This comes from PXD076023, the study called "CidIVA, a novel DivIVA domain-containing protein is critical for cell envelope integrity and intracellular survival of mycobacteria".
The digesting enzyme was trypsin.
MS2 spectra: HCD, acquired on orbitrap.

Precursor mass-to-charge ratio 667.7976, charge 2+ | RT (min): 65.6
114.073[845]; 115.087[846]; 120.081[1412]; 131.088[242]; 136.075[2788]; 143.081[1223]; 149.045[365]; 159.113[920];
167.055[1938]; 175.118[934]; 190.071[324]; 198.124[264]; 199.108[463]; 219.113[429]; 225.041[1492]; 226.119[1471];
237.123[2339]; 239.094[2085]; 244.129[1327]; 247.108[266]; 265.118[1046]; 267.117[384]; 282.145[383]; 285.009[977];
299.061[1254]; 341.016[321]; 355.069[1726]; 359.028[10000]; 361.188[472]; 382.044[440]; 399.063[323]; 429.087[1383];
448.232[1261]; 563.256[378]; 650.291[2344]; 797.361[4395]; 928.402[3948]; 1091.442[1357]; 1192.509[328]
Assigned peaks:
* 797.361 = y6
* 928.402 = y7
* 136.075 = Imm-Y
* 650.291 = y5
* 237.123 = int. TY-CO
* 226.119 = b3-H2O
* 120.081 = Imm-F
* 244.129 = b3
* 448.232 = y3
* 143.081 = b2
* 265.118 = int. TY
* 175.118 = y1
* 115.087 = a2
* 563.256 = y4
* 1192.509 = y9
* 247.108 = int. TY-H2O
Shortlist:
1. AATYMFSDC(cam)LR (very high, 99%)
Precursor mass error: +0.9 ppm; Bonds covered: 8 of 10; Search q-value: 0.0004; Neutral mass: 1333.581 Da; Order not shown by the fragments: C9-L10